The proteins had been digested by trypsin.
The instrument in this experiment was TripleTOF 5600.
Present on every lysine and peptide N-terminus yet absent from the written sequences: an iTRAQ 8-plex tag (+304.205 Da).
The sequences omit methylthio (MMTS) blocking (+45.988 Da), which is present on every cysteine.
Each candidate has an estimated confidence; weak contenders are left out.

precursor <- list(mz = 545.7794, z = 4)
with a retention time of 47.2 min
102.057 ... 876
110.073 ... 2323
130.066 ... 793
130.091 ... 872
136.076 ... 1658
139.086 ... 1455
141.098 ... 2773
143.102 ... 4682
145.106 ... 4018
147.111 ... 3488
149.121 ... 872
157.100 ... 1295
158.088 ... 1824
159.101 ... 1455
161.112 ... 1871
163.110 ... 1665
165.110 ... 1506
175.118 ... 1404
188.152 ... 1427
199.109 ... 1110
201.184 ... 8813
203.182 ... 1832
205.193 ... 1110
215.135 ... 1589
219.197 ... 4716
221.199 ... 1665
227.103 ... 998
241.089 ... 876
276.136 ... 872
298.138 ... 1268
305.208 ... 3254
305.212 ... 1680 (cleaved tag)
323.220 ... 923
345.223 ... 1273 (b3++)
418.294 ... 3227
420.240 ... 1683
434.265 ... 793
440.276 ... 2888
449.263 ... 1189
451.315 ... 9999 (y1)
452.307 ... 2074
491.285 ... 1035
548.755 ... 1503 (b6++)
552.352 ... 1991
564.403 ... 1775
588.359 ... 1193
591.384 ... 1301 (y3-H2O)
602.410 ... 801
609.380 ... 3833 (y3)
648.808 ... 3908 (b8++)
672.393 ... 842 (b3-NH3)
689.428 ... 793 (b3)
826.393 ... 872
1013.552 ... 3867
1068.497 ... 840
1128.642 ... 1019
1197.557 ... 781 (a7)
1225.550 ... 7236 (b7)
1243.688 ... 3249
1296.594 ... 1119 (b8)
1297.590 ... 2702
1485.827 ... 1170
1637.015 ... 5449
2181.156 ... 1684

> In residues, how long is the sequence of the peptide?
The peptide is 13 residues long.

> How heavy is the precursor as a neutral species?
From (m/z − 1.00728) × 4 we get 2179.088 Da.

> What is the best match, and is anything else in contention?
RLDECEEAFQGTK (very high)

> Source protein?
Proteasome activator complex subunit 3 (PSME3, P61289), residues 88 to 100.

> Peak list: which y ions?
y1 and y3.

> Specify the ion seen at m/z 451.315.
The peak at m/z 451.315 is the ion y1, which here means the last residue (K), charge 1+.